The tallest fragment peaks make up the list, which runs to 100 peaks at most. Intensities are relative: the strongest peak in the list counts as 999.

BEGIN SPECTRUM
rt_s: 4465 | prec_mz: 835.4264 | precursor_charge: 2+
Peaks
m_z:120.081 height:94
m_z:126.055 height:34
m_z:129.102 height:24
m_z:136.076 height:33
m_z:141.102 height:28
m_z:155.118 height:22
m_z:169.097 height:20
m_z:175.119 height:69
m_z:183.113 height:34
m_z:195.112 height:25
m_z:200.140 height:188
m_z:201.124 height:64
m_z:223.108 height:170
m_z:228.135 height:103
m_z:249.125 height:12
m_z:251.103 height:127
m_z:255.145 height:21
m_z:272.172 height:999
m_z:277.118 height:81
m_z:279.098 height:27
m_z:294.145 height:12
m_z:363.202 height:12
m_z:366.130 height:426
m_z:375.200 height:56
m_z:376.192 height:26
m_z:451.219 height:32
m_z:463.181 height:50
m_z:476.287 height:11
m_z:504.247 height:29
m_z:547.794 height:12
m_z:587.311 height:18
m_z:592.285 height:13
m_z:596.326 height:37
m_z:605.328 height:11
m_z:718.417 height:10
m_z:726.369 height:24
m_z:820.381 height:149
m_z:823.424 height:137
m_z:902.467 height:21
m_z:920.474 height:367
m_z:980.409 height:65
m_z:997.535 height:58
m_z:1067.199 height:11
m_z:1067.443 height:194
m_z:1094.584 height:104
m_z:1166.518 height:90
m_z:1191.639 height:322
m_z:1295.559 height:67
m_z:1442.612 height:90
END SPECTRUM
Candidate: SYDIPPPALELSDPR (confidence 99%)
Precursor error: +1.4 ppm
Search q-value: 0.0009
From protein: Phosphoglycerate mutase (DPMN_164016, A0A9D4ESX3)
Protein's organism: Dreissena polymorpha
Neutral mass: 1668.838 Da
Matched peaks:
y1 175.119
y2 272.172
y5 587.311
y9 997.535
y10 1094.584
y10++ 547.794
y11 1191.639
y11++ 596.326
b2 251.103
b3 366.130
y2-NH3 255.145
a2 223.108
int PA-CO 141.102
int PA 169.097
int LS-H2O 183.113
int PP 195.112
int LS 201.124
int YD 279.098
int PPPA 363.202
int PPPAL 476.287
int PPPALE 605.328
Y immonium 136.076

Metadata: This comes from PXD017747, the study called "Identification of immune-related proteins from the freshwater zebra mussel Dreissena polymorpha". Species of origin: Dreissena polymorpha. Digestion enzyme: trypsin. Note that the instrument was Q Exactive HF.